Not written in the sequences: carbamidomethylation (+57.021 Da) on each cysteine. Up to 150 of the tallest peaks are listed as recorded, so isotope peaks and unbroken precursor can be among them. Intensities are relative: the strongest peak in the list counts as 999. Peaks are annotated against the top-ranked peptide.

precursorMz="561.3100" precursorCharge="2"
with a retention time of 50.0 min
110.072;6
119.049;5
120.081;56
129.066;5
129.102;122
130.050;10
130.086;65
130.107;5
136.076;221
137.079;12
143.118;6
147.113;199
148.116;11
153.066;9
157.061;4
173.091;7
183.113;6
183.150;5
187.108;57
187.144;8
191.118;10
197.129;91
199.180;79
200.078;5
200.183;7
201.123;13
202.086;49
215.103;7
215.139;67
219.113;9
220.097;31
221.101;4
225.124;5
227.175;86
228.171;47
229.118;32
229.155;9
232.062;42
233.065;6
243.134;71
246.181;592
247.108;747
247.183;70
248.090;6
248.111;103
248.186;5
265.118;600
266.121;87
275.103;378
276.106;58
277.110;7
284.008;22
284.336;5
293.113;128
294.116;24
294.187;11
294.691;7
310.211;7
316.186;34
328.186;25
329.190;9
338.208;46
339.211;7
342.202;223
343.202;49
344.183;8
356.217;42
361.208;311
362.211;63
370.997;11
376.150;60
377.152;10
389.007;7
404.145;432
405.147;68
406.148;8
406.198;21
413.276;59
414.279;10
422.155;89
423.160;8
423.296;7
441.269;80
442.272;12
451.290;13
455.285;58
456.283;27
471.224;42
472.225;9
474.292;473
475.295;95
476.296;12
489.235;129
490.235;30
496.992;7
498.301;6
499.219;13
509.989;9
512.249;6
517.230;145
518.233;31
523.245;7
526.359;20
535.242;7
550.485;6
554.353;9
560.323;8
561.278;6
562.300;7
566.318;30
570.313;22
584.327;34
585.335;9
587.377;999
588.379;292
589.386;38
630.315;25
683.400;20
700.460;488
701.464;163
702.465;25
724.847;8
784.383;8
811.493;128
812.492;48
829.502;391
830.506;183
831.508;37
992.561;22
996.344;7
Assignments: y1 +K = 147.113, y2 +V = 246.181, y3 +D = 361.208, y4 +L = 474.292, y5 +L = 587.377, y6 +I = 700.460, y7 +E = 829.502, y8 +Y = 992.561, b2 +EY = 293.113, b3 +E = 422.155, b4 +I = 535.242, y1-H2O = 129.102, y1-NH3 = 130.086, y2-H2O = 228.171, y2-NH3 = 229.155, y3-NH3 = 344.183, y4-H2O = 456.283, y7-H2O = 811.493, b2-H2O = 275.103, b3-H2O = 404.145, b4-H2O = 517.230, b5-H2O = 630.315, a2 = 265.118, int. DV-CO = 187.108, int. IL-CO = 199.180, int. LD-CO = 201.123, int. DV = 215.103, int. EI-CO = 215.139, int. EI-H2O = 225.124, int. IL = 227.175, int. LD = 229.118, int. EI = 243.134, int. LDV = 328.186, int. EIL-H2O = 338.208, int. LLD = 342.202, int. EIL = 356.217, int. YEI = 406.198, int. LLDV = 441.269, int. ILLD = 455.285, Y immonium = 136.076, y1-H2O M+1 = 130.107, Y immonium M+1 = 137.079, y1 M+1 = 148.116, int. IL-CO M+1 = 200.183, y2 M+1 = 247.183, y2 M+2 = 248.186, a2 M+1 = 266.121, b2-H2O M+1 = 276.106, b2-H2O M+2 = 277.110, b2 M+1 = 294.116, int. LDV M+1 = 329.190, int. EIL-H2O M+1 = 339.211, int. LLD M+1 = 343.202, y3 M+1 = 362.211, b3-H2O M+1 = 405.147, b3-H2O M+2 = 406.148, b3 M+1 = 423.160, int. LLDV M+1 = 442.272, y4 M+1 = 475.295, y4 M+2 = 476.296, b4-H2O M+1 = 518.233, y5 M+1 = 588.379, y5 M+2 = 589.386, y6 M+1 = 701.464, y6 M+2 = 702.465, y7-H2O M+1 = 812.492, y7 M+1 = 830.506, y7 M+2 = 831.508
Best hit: EYEILLDVK, probability 0.99
Mods: none
Elemental formula: C52H84N10O17
Share of listed intensity explained: 81%
Backbone bonds with an ion: 8 of 8
Source protein: Keratin, type I cytoskeletal 39 (KRT39, Q6A163)
Location: 378-386
Precursor neutral mass: 1120.605 Da
Residues whose order the peaks leave open: none

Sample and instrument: Sample organism: Homo sapiens. Fragmentation = HCD.